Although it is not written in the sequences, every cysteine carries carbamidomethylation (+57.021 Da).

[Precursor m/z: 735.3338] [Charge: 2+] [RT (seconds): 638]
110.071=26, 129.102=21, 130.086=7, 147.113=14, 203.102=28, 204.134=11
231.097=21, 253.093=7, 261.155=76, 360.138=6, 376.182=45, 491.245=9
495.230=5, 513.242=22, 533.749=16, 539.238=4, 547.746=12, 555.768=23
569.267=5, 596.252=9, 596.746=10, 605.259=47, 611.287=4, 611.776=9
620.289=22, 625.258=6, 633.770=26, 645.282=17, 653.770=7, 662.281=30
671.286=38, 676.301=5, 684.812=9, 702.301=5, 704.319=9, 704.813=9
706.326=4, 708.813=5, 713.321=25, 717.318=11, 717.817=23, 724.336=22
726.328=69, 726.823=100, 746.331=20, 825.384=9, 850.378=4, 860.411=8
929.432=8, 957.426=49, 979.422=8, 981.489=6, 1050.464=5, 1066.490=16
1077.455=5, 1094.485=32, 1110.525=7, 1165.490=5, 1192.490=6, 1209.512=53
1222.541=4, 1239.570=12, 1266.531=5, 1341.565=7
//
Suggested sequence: TEEERTPNHDGGK - near certain, 99%
Modified residues: none
Chemical formula: C58H92N20O25
Precursor mass error: -0.8 ppm
Matched intensity: 84%
Bond coverage: 11 of 12
Protein: Neural cell adhesion molecule 1 (NCAM1, P31836)
Residues: 791-803
Measured neutral mass: 1468.653 Da
Fragment annotation: 147.113 y1+, 204.134 y2+, 261.155 y3+, 376.182 y4+, 513.242 y5+, 724.336 y7+, 825.384 y8+, 981.489 y9+, 491.245 y9++, 1110.525 y10+, 555.768 y10++, 1239.570 y11+, 620.289 y11++, 684.812 y12++, 231.097 b2+, 360.138 b3+, 645.282 b5+, 746.331 b6+, 957.426 b8+, 1094.485 b9+, 547.746 b9++, 1209.512 b10+, 605.259 b10++, 1266.531 b11+, 633.770 b11++, 662.281 b12++, 129.102 y1-H2O+, 130.086 y1-NH3+, 495.230 y5-H2O+, 706.326 y7-H2O+, 1222.541 y11-NH3+, 611.287 y11-H2O++, 611.776 y11-NH3++, 676.301 y12-NH3++, 1077.455 b9-NH3+, 539.238 b9-NH3++, 1192.490 b10-NH3+, 596.252 b10-H2O++, 596.746 b10-NH3++, 625.258 b11-NH3++, 653.770 b12-NH3++, 203.102 a2+, 929.432 a8+, 1066.490 a9+, 726.328 prec-H2O++, 726.823 prec-NH3++, 253.093 int(HD), 110.071 imm. H

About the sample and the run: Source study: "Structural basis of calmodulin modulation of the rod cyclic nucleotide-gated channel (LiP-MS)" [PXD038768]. Taxon: Bos taurus. Rod outer segments in LiP buffer, calmodulin titration, 5 min proteinase K or water, boiled, deoxycholate, TCEP/iodoacetamide, trypsin/Lys-C, C18 cleanup; Easy-nLC 1200 C18 120 min gradient, Orbitrap Exploris 480, 41-window DIA; pooled DDA for library. Experimental condition: material: rod outer segment membranes. Proteolytic enzyme: trypsin. Acquisition: HCD on Orbitrap Exploris 480.